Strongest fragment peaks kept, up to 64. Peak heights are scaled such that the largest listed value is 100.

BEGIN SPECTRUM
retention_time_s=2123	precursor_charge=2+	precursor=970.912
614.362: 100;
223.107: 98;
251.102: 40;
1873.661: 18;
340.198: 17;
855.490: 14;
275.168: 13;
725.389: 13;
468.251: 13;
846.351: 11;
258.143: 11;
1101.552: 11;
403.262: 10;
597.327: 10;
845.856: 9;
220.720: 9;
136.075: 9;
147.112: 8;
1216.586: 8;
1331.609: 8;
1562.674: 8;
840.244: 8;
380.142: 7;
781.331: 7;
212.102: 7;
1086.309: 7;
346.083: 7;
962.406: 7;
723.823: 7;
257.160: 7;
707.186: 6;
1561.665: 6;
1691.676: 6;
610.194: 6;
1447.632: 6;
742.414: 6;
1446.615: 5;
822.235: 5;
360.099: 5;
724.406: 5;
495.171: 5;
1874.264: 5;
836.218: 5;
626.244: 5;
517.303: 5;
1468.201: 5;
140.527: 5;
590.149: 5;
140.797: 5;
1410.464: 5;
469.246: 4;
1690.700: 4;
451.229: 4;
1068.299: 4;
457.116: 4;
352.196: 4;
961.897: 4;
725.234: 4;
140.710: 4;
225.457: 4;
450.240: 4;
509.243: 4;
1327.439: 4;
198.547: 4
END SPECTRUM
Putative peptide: SYEDDDDMDLQPNKQK
Confidence in the match: 0.99
Mods: none | Elemental formula: C79H121N21O34S | Calculated mass: 1939.8106 Da | Cleavages seen: 13 of 15 | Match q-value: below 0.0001 | Protein: Mini-chromosome maintenance complex-binding protein (MCMBP, Q9BTE3) | Location: 167-182 | Species: Homo sapiens | Precursor neutral mass: 1939.809 Da
Annotated peaks: 136.075: Imm-Y, 147.112: y1, 212.102: internal PN, 223.107: a2, 251.102: b2, 257.160: y2-H2O, 258.143: y2-NH3, 275.168: y2, 346.083: internal DDD, 360.099: internal EDD, 380.142: b3, 403.262: y3, 468.251: internal QPNK, 495.171: b4, 517.303: y4, 597.327: y5-NH3, 610.194: b5, 614.362: y5, 723.823: y12++, 725.389: y6-NH3, 742.414: y6, 781.331: y13++, 822.235: b7-H2O, 840.244: b7, 845.856: y14++, 846.351: y14++ isotope, 855.490: y7, 961.897: parent-H2O++, 962.406: parent-H2O++ isotope, 1068.299: b9-H2O, 1086.309: b9, 1101.552: y9, 1216.586: y10, 1327.439: b11, 1331.609: y11, 1446.615: y12, 1561.665: y13, 1562.674: y13 isotope, 1690.700: y14

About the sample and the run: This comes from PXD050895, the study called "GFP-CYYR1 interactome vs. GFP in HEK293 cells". The sample was sourced from Homo sapiens. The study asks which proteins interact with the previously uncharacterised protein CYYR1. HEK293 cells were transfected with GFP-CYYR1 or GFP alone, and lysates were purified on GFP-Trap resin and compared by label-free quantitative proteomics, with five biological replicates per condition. Sample conditions: strain: HEK293; material: cell lysate; extract: GFP-Trap affinity pull-down. The proteins had been digested by trypsin. Fragmentation by HCD; spectra measured on Q Exactive HF-X.